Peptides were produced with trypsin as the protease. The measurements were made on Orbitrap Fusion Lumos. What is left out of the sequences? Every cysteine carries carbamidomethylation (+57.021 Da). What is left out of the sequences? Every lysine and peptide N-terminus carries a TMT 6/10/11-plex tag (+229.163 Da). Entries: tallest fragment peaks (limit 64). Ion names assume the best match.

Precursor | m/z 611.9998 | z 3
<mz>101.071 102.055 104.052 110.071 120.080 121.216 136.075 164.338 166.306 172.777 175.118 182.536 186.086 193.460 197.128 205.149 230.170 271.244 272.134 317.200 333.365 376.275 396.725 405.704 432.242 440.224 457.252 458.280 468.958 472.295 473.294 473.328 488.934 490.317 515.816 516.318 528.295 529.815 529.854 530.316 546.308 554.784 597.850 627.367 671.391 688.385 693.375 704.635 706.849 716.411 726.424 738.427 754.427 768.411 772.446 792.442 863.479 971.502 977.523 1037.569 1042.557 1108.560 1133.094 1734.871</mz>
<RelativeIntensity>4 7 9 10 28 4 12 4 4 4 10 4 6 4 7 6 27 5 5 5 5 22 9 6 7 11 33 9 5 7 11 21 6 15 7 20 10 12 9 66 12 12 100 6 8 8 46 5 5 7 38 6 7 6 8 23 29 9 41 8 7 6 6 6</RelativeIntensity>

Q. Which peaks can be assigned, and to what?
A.
101.07 immonium Q
104.05 immonium M
120.08 immonium F
175.12 y1+
230.17 tag ion
272.13 y2-NH3+
440.22 y4-NH3+
457.25 y4+
528.30 b3-H2O+
546.31 b3+
693.38 b4+
726.42 y7+
792.44 b5+
863.48 b6+
971.50 y9+
977.52 b7+
1042.56 y10+
1108.56 b8+

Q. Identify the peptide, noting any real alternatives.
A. TQSFVANMLGVPANR (very strong, 99%)

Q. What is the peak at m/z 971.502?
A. Assignment for m/z 971.502: y9+, i.e. the last 9 residues (NMLGVPANR), charge 1+.